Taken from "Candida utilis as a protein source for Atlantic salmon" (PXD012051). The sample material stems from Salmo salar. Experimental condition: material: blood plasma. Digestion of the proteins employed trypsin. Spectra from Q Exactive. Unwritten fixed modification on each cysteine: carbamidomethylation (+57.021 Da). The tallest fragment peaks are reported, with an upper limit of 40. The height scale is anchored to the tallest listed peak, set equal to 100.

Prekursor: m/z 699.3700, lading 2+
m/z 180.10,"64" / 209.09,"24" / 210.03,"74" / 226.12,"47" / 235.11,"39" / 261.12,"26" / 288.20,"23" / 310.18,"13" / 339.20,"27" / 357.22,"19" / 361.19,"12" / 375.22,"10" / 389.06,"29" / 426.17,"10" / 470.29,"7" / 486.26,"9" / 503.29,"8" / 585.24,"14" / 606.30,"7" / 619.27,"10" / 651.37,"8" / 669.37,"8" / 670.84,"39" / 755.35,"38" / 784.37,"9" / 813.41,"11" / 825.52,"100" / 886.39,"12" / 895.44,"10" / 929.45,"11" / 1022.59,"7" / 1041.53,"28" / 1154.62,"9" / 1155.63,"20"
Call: DKLIDFYQLDK
Conf.: 99%
Elemental formula: C65H100N14O20; Precursor mass error: +1.2 ppm; Explained intensity: 24%; Cleavages seen: 6 of 10; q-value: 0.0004; Organism: Salmo salar; Precursor neutral mass: 1396.725 Da; Order taken from the database: D1-K2, F6-Y7, L9-K11
Interpreted peaks:
b2-H2O	226.12
y8	1041.53
b3-H2O	339.20
b3	357.22
y6	813.41
y3	375.22
int(DFY)	426.17
y9	1154.62
y4-NH3	486.26
y4	503.29
b4	470.29